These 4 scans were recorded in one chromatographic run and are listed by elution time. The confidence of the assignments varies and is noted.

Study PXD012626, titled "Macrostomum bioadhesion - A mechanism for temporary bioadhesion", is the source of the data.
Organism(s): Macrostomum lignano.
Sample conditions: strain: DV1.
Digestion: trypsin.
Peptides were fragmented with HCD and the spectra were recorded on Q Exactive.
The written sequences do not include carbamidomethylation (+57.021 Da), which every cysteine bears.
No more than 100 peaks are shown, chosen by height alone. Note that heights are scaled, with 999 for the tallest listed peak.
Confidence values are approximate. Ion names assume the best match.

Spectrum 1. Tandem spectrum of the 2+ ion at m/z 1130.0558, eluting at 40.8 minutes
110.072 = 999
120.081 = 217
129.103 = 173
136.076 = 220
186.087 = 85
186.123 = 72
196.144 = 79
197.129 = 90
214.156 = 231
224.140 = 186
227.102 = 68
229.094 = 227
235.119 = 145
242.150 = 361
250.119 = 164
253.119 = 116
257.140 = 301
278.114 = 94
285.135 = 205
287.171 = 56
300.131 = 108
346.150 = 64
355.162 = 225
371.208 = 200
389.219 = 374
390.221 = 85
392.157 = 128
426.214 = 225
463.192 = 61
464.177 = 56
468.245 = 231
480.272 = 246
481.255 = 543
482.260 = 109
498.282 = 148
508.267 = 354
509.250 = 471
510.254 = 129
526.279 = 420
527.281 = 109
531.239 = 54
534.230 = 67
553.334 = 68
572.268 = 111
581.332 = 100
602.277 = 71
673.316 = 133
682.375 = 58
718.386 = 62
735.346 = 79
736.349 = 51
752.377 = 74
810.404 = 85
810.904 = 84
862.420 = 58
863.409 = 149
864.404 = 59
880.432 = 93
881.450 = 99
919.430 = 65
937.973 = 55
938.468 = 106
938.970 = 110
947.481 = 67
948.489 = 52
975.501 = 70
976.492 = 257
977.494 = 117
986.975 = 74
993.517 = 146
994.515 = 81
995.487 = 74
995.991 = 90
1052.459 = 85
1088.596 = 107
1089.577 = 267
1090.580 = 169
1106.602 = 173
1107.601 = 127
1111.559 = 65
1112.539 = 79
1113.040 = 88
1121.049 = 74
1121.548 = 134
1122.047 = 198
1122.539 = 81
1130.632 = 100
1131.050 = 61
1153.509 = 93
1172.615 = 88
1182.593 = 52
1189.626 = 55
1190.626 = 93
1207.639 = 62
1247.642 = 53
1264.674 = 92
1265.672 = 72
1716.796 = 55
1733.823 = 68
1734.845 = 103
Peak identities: 253.12 y2, 1052.46 y10, 1153.51 y11, 1733.82 y16, 242.15 b2, 389.22 b3, 526.28 b4, 752.38 b6, 880.43 b7, 993.52 b8, 1106.60 b9, 1207.64 b10, 1264.67 b11, 463.19 y4-H2O, 464.18 y4-NH3, 1716.80 y16-NH3, 224.14 b2-H2O, 371.21 b3-H2O, 508.27 b4-H2O, 509.25 b4-NH3, 735.35 b6-NH3, 862.42 b7-H2O, 863.41 b7-NH3, 975.50 b8-H2O, 976.49 b8-NH3, 1088.60 b9-H2O, 1089.58 b9-NH3, 1189.63 b10-H2O, 1190.63 b10-NH3, 1247.64 b11-NH3, 810.40 b14-NH3++, 881.45 b16-NH3++, 937.97 b17-H2O++, 938.47 b17-NH3++, 995.49 b18-NH3++, 214.16 a2, 498.28 a4, 1121.05 prec-H2O++, 1121.55 prec-NH3++, 186.09 AN internal, 186.12 GK internal, 227.10 PE internal, 229.09 NN internal, 235.12 HP internal, 250.12 NY-CO internal, 257.14 FH-CO internal, 278.11 NY internal, 285.14 FH internal, 287.17 TGK internal, 300.13 ANN internal, 355.16 PEQ internal, 392.16 NNY internal, 468.25 PEQL internal, 581.33 PEQLI internal, 682.38 PEQLIT internal, 110.07 imm H, 120.08 imm F, 136.08 imm Y, 390.22 b3 M+1, 510.25 b4-NH3 M+1, 527.28 b4 M+1, 736.35 b6-NH3 M+1, 810.90 b14-NH3++ M+1, 864.40 b7-NH3 M+1, 938.97 b17-NH3++ M+1, 977.49 b8-NH3 M+1, 994.52 b8 M+1, 995.99 b18-NH3++ M+1, 1090.58 b9-NH3 M+1, 1107.60 b9 M+1, 1122.05 prec-NH3++ M+1, 1122.54 prec-NH3++ M+2, 1265.67 b11 M+1
Peptide candidates:
- QLFHPEQLITGKEDAANNYA, probability 99%
Modified residues: none | Calculated monoisotopic mass: 2258.0968 Da | Explained intensity: 79% | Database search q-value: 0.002

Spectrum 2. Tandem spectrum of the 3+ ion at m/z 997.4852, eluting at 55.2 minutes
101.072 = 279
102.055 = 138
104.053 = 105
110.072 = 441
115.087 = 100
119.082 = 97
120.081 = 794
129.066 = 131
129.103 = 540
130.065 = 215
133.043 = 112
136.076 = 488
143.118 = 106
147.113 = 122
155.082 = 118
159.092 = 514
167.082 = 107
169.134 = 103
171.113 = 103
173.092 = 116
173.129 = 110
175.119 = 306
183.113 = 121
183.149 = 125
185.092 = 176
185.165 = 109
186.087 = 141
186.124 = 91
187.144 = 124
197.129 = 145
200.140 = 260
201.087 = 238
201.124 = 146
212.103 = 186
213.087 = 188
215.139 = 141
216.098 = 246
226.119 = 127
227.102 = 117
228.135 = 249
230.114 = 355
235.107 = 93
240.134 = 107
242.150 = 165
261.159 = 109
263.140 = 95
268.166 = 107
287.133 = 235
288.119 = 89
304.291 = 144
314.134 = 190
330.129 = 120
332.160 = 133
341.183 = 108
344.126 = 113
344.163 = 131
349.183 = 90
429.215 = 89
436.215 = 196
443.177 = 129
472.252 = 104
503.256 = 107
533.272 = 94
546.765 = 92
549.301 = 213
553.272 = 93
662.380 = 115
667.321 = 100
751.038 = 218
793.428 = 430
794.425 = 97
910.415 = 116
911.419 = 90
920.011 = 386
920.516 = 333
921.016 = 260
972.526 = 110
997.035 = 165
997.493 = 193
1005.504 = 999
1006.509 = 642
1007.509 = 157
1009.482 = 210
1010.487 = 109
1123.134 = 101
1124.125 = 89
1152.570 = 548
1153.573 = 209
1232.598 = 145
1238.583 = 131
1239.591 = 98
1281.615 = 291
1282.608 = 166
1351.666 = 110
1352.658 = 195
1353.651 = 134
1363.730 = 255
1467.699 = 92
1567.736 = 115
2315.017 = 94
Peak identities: 175.12 y1, 349.18 y3, 436.22 y4, 549.30 y5, 662.38 y6, 793.43 y7, 1005.50 y9, 503.26 y9++, 1152.57 y10, 1281.62 y11, 1352.66 y12, 1567.74 y14, 553.27 b6, 667.32 b7, 910.42 b9, 1009.48 b10, 1238.58 b12, 1351.67 b13, 332.16 y3-NH3, 240.13 b3-H2O, 341.18 b4-H2O, 546.77 b11-H2O++, 287.13 ATN internal, 344.13 PDM internal, 101.07 imm Q, 102.06 imm E, 104.05 imm M, 110.07 imm H, 120.08 imm F, 159.09 imm W, 794.43 y7 M+1, 911.42 b9 M+1, 1006.51 y9 M+1, 1007.51 y9 M+2, 1010.49 b10 M+1, 1153.57 y10 M+1, 1239.59 b12 M+1, 1282.61 y11 M+1, 1353.65 y12 M+1
Peptide candidates:
- GSLTGHNGWVTQIATNAEFPDMILSSSR as its M+1 isotope, probability 80%
- GSLTGHNGWVTQIATN[+0.9840]AEFPDMILSSSR, probability 20%

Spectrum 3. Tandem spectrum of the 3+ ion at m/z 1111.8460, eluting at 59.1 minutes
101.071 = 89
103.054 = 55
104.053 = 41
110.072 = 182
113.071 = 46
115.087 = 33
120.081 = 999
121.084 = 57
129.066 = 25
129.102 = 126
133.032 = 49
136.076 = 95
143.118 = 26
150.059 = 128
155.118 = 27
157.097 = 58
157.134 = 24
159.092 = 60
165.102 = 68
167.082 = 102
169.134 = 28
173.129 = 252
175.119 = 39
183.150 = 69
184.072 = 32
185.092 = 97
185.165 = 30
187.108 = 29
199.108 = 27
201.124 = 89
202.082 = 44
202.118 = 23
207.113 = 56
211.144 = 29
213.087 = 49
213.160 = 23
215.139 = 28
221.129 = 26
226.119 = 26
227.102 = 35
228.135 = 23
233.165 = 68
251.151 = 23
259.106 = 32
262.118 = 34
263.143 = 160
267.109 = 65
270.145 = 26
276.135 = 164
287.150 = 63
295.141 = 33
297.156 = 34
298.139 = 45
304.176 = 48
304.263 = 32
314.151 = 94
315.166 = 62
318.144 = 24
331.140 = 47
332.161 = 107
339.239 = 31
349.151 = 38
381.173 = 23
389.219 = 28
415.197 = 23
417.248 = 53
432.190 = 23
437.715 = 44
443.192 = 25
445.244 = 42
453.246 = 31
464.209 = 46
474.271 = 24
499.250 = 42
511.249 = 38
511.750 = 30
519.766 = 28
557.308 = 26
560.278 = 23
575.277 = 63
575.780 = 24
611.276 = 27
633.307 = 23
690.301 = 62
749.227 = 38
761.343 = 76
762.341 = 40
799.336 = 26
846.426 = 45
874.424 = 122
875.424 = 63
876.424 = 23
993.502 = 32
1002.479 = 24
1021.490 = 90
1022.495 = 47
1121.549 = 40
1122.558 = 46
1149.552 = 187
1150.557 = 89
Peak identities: 150.06 y1, 263.14 y2, 611.28 y5, 304.18 b2, 464.21 b3, 690.30 b5, 761.34 b6, 381.17 b6++, 874.42 b7, 437.72 b7++, 1021.49 b8, 511.25 b8++, 1149.55 b9, 575.28 b9++, 332.16 y3-H2O, 287.15 b2-NH3, 846.43 a7, 993.50 a8, 1121.55 a9, 157.10 PS-CO internal, 167.08 PS-H2O internal, 173.13 SI-CO internal, 184.07 NS-H2O internal, 185.09 PS internal, 199.11 PE-CO internal, 201.12 SI internal, 202.08 NS internal, 226.12 QP internal, 227.10 PE internal, 251.15 IH internal, 262.12 FN internal, 267.11 HE internal, 276.14 FQ internal, 297.16 NSI-H2O internal, 298.14 PEA internal, 315.17 NSI internal, 331.14 FNS-H2O internal, 349.15 FNS internal, 389.22 LFQ internal, 445.24 PSFL internal, 633.31 PSFLGM internal, 101.07 imm Q, 104.05 imm M, 110.07 imm H, 120.08 imm F, 121.08 imm F M+1, 511.75 b8++ M+1, 575.78 b9++ M+1, 762.34 b6 M+1, 875.42 b7 M+1, 876.42 b7 M+2, 1022.50 b8 M+1, 1122.56 a9 M+1, 1150.56 b9 M+1
Peptide candidates:
- FRCPEALFQPSFLGMESSGIHETTFNSIM, probability 90%
Modified residues: only the fixed ones | Calculated monoisotopic mass: 3332.5304 Da | Explained intensity: 71% | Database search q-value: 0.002

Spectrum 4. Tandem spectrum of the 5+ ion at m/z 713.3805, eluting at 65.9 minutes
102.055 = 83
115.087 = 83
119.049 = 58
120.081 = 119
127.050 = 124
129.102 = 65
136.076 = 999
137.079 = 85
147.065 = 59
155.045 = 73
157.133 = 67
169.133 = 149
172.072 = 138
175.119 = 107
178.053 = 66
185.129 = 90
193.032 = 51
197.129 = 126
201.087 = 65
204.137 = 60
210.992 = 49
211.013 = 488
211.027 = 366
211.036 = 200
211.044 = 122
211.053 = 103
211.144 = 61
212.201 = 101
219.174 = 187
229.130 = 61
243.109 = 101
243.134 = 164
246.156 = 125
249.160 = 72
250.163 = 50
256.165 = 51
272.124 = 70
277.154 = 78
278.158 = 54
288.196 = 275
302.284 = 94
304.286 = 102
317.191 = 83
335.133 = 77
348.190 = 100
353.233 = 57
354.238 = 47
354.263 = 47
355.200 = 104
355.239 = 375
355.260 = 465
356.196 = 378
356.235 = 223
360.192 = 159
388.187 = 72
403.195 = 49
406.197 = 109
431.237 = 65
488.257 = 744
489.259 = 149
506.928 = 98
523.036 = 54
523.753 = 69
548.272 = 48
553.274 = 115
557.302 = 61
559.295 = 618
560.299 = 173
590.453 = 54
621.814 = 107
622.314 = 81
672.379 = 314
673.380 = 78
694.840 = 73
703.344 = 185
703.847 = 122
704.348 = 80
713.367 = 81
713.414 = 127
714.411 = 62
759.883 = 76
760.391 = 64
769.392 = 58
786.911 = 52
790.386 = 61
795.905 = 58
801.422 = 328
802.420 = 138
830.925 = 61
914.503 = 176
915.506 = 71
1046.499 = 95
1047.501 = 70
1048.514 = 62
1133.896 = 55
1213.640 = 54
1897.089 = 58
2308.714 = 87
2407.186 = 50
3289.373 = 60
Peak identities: 175.12 y1, 246.16 y2, 317.19 y3, 431.24 y4, 488.26 y5, 559.30 y6, 672.38 y7, 801.42 y8, 914.50 y9, 1213.64 y12, 172.07 b2, 335.13 b3, 790.39 b7, 1046.50 b11, 523.75 b11++, 621.81 b13++, 703.34 b14++, 759.88 b15++, 830.93 b17++, 229.13 y2-NH3, 155.05 b2-NH3, 694.84 b14-NH3++, 243.11 AGN internal, 256.17 LAA internal, 272.12 AAE internal, 348.19 YLA internal, 360.19 PVY internal, 388.19 LEY-H2O internal, 406.20 LEY internal, 102.06 imm E, 136.08 imm Y, 137.08 imm Y M+1, 489.26 y5 M+1, 560.30 y6 M+1, 622.31 b13++ M+1, 673.38 y7 M+1, 703.85 b14++ M+1, 704.35 b14++ M+2, 760.39 b15++ M+1, 802.42 y8 M+1, 915.51 y9 M+1, 1047.50 b11 M+1
Peptide candidates:
- GNYAERVGAGAPVYLAAVLEYLAAEVLELAGNAAR as its M+1 isotope, probability 99%
Modified residues: none | Calculated monoisotopic mass: 3560.8627 Da | Explained intensity: 49% | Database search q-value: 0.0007